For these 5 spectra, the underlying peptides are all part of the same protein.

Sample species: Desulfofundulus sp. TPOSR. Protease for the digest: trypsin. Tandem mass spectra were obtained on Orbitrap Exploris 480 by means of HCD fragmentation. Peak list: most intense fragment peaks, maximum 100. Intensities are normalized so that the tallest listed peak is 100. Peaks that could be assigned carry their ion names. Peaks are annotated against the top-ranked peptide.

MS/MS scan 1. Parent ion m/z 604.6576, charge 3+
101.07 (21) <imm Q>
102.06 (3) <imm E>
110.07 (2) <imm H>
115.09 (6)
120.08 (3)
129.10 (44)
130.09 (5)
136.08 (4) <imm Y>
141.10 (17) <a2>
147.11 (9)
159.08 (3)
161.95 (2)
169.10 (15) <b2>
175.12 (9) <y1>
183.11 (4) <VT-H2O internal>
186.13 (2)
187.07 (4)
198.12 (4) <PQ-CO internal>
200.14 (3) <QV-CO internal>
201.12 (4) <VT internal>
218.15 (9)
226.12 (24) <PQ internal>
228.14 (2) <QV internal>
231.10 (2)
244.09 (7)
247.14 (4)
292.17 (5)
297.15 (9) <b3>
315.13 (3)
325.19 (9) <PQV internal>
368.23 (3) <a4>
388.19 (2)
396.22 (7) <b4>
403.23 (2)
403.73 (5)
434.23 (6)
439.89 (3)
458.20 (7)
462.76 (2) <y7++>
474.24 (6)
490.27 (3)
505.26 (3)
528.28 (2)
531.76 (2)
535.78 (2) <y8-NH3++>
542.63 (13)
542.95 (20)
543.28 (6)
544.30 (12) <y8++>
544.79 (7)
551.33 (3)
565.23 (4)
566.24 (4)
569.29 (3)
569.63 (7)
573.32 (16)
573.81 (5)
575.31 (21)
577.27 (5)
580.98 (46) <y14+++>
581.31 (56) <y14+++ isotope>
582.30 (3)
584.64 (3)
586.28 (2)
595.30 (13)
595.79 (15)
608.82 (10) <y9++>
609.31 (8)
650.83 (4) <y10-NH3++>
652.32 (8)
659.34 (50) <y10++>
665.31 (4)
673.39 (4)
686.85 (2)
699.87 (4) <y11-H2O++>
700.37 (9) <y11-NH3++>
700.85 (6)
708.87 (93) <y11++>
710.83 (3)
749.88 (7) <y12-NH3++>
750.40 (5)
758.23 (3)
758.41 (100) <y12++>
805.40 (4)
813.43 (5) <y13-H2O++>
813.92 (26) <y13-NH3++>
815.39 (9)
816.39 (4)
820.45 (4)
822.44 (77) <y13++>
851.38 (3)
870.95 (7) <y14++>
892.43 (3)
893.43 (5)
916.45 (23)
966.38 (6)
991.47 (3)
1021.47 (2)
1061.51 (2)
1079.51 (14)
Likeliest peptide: APQVVTEYHNRLTQR (99%)

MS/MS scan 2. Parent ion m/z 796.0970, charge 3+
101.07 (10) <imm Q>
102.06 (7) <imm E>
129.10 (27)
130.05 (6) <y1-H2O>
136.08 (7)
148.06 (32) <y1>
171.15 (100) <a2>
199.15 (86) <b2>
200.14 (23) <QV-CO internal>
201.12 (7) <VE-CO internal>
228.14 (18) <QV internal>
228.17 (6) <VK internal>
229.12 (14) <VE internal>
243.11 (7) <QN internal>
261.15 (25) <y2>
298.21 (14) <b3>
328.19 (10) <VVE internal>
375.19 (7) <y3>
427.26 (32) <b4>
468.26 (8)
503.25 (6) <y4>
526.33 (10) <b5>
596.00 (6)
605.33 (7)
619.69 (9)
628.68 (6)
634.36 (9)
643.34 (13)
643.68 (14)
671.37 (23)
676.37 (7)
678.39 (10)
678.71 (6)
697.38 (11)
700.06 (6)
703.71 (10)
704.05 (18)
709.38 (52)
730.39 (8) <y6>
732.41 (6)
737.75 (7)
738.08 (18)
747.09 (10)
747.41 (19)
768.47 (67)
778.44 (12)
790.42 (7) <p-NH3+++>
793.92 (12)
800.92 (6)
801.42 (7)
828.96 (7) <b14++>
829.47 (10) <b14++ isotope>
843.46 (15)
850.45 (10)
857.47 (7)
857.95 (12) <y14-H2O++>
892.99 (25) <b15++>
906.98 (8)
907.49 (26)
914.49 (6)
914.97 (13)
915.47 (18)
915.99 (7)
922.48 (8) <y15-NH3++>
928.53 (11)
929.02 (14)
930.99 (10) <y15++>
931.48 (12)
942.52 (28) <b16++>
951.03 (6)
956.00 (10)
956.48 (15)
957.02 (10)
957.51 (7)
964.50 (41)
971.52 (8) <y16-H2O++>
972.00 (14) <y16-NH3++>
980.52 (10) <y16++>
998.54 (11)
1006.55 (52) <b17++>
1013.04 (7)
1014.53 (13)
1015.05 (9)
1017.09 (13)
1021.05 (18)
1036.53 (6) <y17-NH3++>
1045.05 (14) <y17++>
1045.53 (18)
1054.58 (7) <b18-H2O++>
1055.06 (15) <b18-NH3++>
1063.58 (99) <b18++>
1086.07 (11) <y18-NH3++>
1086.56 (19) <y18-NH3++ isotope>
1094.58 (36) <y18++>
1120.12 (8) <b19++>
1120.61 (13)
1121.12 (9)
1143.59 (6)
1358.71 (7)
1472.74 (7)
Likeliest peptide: VVVEVKSELEKMREQVQNIE (99%)

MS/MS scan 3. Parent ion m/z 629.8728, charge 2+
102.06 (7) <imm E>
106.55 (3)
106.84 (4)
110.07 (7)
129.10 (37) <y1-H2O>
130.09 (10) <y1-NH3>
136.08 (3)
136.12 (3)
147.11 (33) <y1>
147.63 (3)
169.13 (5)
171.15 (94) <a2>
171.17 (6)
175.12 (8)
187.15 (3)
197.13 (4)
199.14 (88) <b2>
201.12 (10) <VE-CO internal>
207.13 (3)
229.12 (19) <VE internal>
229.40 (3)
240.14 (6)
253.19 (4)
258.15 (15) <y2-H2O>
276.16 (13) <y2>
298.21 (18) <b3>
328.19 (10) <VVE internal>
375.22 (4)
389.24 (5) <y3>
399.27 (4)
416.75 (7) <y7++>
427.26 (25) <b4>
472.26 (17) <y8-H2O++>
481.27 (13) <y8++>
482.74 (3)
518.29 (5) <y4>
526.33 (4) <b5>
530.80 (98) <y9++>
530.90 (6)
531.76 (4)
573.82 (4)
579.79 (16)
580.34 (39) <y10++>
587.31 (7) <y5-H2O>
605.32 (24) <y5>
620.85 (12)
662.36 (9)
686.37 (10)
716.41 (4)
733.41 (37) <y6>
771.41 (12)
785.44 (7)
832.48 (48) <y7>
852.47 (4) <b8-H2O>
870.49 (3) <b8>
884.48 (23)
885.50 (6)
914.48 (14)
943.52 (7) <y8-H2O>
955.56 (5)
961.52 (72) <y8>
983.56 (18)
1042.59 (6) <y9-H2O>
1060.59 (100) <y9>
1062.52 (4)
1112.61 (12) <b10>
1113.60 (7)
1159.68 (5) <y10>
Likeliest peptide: VVVEVKSELEK (90%)

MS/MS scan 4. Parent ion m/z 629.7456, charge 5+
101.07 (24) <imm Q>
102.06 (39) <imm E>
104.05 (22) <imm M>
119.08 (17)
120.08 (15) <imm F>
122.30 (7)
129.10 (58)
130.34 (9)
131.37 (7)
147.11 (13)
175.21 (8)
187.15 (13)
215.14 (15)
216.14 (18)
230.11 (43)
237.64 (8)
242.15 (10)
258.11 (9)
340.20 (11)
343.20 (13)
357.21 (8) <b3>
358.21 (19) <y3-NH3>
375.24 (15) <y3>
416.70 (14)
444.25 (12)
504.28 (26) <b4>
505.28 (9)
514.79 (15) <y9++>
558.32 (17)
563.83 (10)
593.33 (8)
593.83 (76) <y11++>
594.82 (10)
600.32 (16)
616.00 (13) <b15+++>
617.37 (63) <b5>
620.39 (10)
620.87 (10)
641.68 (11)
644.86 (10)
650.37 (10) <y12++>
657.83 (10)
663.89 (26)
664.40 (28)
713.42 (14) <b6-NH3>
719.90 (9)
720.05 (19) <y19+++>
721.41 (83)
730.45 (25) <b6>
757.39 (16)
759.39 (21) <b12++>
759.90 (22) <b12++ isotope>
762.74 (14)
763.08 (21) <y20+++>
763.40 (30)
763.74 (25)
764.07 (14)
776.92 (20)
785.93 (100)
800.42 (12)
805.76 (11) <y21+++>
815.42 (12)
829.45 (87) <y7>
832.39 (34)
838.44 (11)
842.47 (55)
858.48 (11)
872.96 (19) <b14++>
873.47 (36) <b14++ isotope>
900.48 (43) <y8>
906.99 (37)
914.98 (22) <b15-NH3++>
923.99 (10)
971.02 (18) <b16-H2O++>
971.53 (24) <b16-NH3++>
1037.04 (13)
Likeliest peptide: KLDFLIQEMNREINTIASKAPDLEISR (99%)

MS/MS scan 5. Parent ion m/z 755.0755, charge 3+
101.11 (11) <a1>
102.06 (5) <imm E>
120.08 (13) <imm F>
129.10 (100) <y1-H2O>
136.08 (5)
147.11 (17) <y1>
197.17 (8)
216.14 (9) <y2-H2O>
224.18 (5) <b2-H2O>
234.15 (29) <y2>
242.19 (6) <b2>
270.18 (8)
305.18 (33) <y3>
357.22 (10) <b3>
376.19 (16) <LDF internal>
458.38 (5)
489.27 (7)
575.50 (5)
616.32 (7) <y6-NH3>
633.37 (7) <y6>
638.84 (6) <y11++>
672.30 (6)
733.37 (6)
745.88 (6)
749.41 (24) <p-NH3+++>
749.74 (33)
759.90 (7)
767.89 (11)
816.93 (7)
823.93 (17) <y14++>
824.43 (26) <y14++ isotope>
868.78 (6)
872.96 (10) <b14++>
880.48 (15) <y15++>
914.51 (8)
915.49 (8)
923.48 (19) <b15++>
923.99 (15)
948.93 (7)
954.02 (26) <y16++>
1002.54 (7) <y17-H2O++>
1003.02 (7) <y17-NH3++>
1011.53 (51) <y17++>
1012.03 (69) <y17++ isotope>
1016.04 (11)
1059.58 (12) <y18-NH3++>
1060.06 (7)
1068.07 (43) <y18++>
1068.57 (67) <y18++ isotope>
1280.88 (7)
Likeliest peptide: KLDFLIQEMNREINTIASK (90%)

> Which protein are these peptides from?
TIGR00255 family protein (SAMN02745219_00478, A0A1M6BQM2, Desulfofundulus thermosubterraneus).

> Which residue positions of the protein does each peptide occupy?
APQVVTEYHNRLTQR (177-191), KLDFLIQEMNREINTIASK (246-264), KLDFLIQEMNREINTIASKAPDLEISR (246-272), VVVEVKSELEK (273-283), VVVEVKSELEKMREQVQNIE (273-292).

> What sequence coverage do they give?
In residues: 62 of 292, or 21%.